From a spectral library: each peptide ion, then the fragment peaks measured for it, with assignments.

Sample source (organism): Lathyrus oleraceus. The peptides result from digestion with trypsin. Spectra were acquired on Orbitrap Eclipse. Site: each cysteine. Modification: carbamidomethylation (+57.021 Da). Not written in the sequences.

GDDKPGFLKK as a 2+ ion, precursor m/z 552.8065
    129.102 = 100.0 [y1-H2O]
    689.435 = 88.1 [y6]
    147.112 = 25.8 [y1]
    84.080 = 24.1 [immonium K-NH3]
    226.119 = 21.7
    466.782 = 21.7 [y8++]
    543.328 = 18.7 [int(PGFLK)]
    878.448 = 17.7
    130.086 = 17.5 [y1-NH3]
    302.150 = 16.7 [int(PGF)]
    409.269 = 15.3 [y7++]
    415.234 = 14.8 [int(PGFL)]
    275.207 = 14.6 [y2]
    244.129 = 14.1 [int(DK)]
    244.165 = 14.1
    830.404 = 13.9 [b8]
    888.414 = 12.6
    199.180 = 12.5
    189.087 = 11.9
    86.096 = 11.6 [immonium L/I]
    543.799 = 11.0 [precursor-H2O++]
    387.239 = 9.6
    958.496 = 8.8 [b9]
    534.790 = 8.4
    877.445 = 8.3
    671.424 = 8.1
    380.157 = 8.0
    217.082 = 6.3
    717.322 = 6.1 [b7]
    592.383 = 6.0 [y5]
    430.232 = 5.7
    773.388 = 5.6
    242.186 = 5.4 [int(LK)]
    127.050 = 4.9
    817.527 = 4.9 [y7]
    127.086 = 4.7
    439.728 = 4.6
    388.294 = 4.6 [y3]
    786.449 = 4.5
    603.311 = 4.4
Match probability: 0.99

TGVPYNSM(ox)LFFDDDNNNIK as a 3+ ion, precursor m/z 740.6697
    1018.585 = 100.0
    120.081 = 60.9 [immonium F]
    1017.582 = 44.2
    1181.648 = 43.8
    1094.475 = 41.7 [y9]
    947.406 = 37.0 [y8]
    814.497 = 34.9
    813.494 = 29.4
    961.564 = 28.8
    300.156 = 28.5
    685.434 = 24.6
    832.383 = 22.3 [y7]
    722.318 = 16.1 [int(PYNSM(ox)L)]
    960.560 = 15.1
    1367.709 = 14.4
    175.119 = 14.3
    274.188 = 14.3
    387.272 = 14.1
    171.113 = 13.9
    136.076 = 13.6 [immonium Y]
    1241.541 = 13.4 [y10]
    609.237 = 12.4 [int(PYNSM(ox))]
    591.331 = 11.9
    979.457 = 10.8 [b9]
    375.167 = 10.8 [int(PYN)]
    866.375 = 10.8 [b8]
    159.077 = 10.7 [b2]
    717.353 = 10.1 [y6]
    500.357 = 10.1
    602.327 = 9.5 [y5]
    1180.644 = 9.3
    571.394 = 8.7
    233.129 = 8.5
    731.899 = 7.7
    258.145 = 7.4 [b3]
    185.165 = 6.6
    215.139 = 6.4
    435.225 = 6.3
    147.113 = 6.2 [y1]
    462.200 = 6.1 [int(PYNS)]
Match probability: 0.99

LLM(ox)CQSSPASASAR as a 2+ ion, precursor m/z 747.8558
    833.412 = 100.0 [y9]
    659.348 = 96.7 [y7]
    1121.499 = 93.0 [y11]
    961.469 = 46.2 [y10]
    634.774 = 24.2 [y12++]
    136.076 = 21.1
    374.212 = 19.0 [b3]
    715.856 = 18.4 [precursor-CH4SO++]
    199.181 = 17.3 [a2]
    308.075 = 16.8 [int(M(ox)C)]
    436.133 = 16.4 [int(M(ox)CQ)]
    711.245 = 13.2
    491.260 = 12.4 [y5]
    333.189 = 12.1 [y3]
    227.176 = 11.7 [b2]
    657.100 = 11.5
    404.226 = 11.4 [y4]
    1101.364 = 10.8
    994.359 = 10.4
    691.292 = 9.9
    602.771 = 9.8 [y12-CH4SO++]
    944.443 = 9.8 [y10-NH3]
    632.718 = 9.7
    1204.534 = 9.3 [y12-CH4SO]
    782.279 = 8.9
    1268.536 = 8.9 [y12]
    180.102 = 8.1
    626.260 = 8.1 [y12-NH3++]
    175.120 = 7.8 [y1]
    165.070 = 7.5
    549.218 = 7.1 [int(LM(ox)CQ)]
    596.217 = 6.6
    822.314 = 6.6
    261.128 = 6.6 [int(LM(ox))]
    213.088 = 6.2
    1037.370 = 6.2
    662.300 = 6.2 [b5]
    707.343 = 5.9
    551.269 = 5.9
    548.202 = 5.8
Match probability: 0.99

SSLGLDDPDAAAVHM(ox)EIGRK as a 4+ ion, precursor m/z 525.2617
    705.862 = 100.0 [y13++]
    564.303 = 72.2 [y10++]
    599.822 = 71.4 [y11++]
    657.335 = 64.3 [y12++]
    143.117 = 60.8 [int(LG-CO)]
    528.784 = 55.3 [y9++]
    470.910 = 55.0 [y13+++]
    820.888 = 43.9 [y15++]
    443.732 = 42.9 [y7++]
    213.086 = 41.7 [int(DP)]
    886.454 = 41.7 [y7]
    673.863 = 39.3 [y13-CH4SO++]
    507.289 = 31.2
    567.824 = 30.7 [y11-CH4SO++]
    270.144 = 30.5 [b3-H2O]
    822.456 = 29.4 [y7-CH4SO]
    532.304 = 29.2 [y10-CH4SO++]
    625.336 = 28.1 [y12-CH4SO++]
    685.398 = 26.9 [y6-CH4SO]
    411.732 = 26.7 [y7-CH4SO++]
    749.386 = 24.9
    147.076 = 24.9 [a2]
    763.375 = 24.8 [y14++]
    688.316 = 24.4 [b7]
    493.266 = 24.1 [y8++]
    401.166 = 19.9 [int(GLDD)]
    175.071 = 18.5 [b2]
    602.360 = 18.4 [y5]
    286.140 = 18.2 [int(GLD)]
    514.250 = 17.5
    171.112 = 17.2 [int(LG)]
    345.177 = 17.0 [b4]
    173.128 = 16.6
    696.857 = 16.3 [y13-H2O++]
    449.577 = 15.7
    804.422 = 15.2
    110.071 = 14.8 [immonium H]
    284.123 = 14.3 [int(PDA)]
    360.234 = 14.2 [y3]
    129.065 = 14.1
Match probability: 0.99